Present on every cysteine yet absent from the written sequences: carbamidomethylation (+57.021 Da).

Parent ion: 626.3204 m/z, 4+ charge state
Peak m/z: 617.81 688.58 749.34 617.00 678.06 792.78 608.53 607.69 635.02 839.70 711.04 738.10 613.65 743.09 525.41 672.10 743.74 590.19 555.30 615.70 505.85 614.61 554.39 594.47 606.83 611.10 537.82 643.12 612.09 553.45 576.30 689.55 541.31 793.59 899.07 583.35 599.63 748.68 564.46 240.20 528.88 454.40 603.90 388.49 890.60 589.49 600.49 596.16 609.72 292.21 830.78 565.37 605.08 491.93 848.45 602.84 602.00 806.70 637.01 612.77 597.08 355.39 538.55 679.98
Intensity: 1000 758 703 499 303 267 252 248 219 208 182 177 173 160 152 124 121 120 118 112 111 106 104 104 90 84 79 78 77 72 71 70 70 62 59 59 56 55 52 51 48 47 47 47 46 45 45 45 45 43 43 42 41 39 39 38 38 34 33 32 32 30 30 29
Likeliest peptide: EK(+6.02)DVEGLNHVYYQNLYHNVR(+6.02)
Confidence: 99%
Modified residues: a heavy SILAC label on K2 and a heavy SILAC label on R20
Error: +1.4 ppm
Backbone bonds with an ion: 5 of 19
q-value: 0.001
What each peak is:
525.41  y8++
606.83  y9++
688.58  y10++
738.10  y11++
564.46  b10++
848.45  b14++
590.19  b5-NH3
555.30  b10-H2O++
749.34  a7

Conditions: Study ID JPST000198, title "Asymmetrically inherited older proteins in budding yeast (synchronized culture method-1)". Sample organism: Saccharomyces cerevisiae. Conditions of this sample: material: mother cells; treatment: alpha-factor synchronization; time: one cell cycle after G1 release; fraction: fraction 13. The proteins underwent trypsin digestion. The experiment used LTQ Orbitrap as its mass spectrometer. MS2 resolution: low (0.5 m/z tolerance).